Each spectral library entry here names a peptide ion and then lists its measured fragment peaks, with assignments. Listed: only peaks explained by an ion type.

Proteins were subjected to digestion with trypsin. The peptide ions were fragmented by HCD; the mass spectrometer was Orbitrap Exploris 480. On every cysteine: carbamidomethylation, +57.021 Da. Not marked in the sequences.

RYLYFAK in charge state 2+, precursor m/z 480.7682
120.081,100 F immonium; 129.102,75 y1-H2O; 129.114,4 a1; 130.086,62 y1-NH3; 136.076,35 Y immonium
147.113,68 y1; 200.139,9 y2-H2O; 201.123,3 y2-NH3; 218.150,38 y2; 303.144,3 b2-NH3
320.173,2 b2; 365.218,7 y3; 405.261,7 a3; 416.225,2 b3-NH3; 433.254,27 b3
472.253,2 prec-NH3^2+; 568.323,20 a4; 579.292,6 b4-NH3; 596.319,91 b4; 641.367,2 y5
715.392,59 a5; 726.359,9 b5-NH3; 743.387,76 b5; 786.429,53 a6; 797.394,3 b6-NH3
814.422,36 b6
How sure: 99%

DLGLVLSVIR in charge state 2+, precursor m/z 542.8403
143.118,9 LG-CO internal; 158.092,1 y1-NH3; 171.113,5 LG internal; 175.119,12 y1; 185.165,5 LV-CO internal
201.123,100 a2; 213.160,5 LV internal; 229.118,41 b2; 268.128,2 b3-H2O; 270.181,7 GLV internal
271.178,5 y2-NH3; 282.182,2 VLS-H2O internal; 284.196,3 LGL internal; 286.139,72 b3; 288.203,3 y2
300.193,3 VLS internal; 371.229,8 a4; 387.271,4 y3; 399.222,14 b4; 457.278,1 y4-NH3
470.297,2 a5; 474.303,28 y4; 498.290,2 b5; 533.835,2 prec-H2O^2+; 569.377,3 y5-H2O
570.366,2 y5-NH3; 587.387,78 y5; 686.456,86 y6; 799.536,12 y7; 838.543,2 y8-H2O
856.561,87 y8
How sure: 99%